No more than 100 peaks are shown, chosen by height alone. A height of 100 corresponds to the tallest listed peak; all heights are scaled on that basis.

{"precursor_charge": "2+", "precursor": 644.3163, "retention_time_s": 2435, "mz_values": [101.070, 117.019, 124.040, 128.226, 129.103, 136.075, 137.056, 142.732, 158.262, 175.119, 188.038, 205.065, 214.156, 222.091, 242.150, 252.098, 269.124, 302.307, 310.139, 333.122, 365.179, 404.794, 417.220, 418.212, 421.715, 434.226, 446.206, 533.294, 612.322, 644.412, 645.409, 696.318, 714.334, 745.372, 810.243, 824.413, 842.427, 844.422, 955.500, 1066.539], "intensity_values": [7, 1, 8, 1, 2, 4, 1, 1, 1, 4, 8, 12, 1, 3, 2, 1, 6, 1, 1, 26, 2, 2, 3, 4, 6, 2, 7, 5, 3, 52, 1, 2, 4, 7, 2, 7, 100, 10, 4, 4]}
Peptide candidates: {"GM(+15.99)QLPPDVGTEK": "high, 99%"}
Modifications: oxidation on M2
Chemical formula: C54H90N14O20S
Calculated monoisotopic mass: 1286.6177 Da
Backbone bonds with an ion: 6 of 11
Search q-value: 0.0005
Source protein: Uncharacterized protein (CG2164, Q8IMJ2)
Protein's organism: Drosophila melanogaster
Measured neutral mass: 1286.618 Da
Matched peaks:
101.07: Imm-Q
129.10: y1-H2O
205.07: b2
214.16: internal QL-CO
242.15: internal QL
269.12: b3-CH4SO
310.14: internal PPD
333.12: b3
418.21: a4
421.72: y8 2+
434.23: y4
446.21: b4
533.29: y5
745.37: y7
824.41: y8-H2O
842.43: y8
955.50: y9
1066.54: y10-NH3

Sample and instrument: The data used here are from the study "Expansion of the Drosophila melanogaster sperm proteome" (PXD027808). Species: Drosophila melanogaster. Sperm in LDS buffer with reducing agent, 1D SDS-PAGE, in-gel trypsin digestion; nano C18 EASY-spray column, 120 min acetonitrile gradient; Q Exactive, data-dependent Top 20 MS/MS. Sample details: strain: w1118; material: sperm from seminal vesicles; time: 7 days old; medium: cornmeal medium. The sample was digested using trypsin. Source instrument: Q Exactive.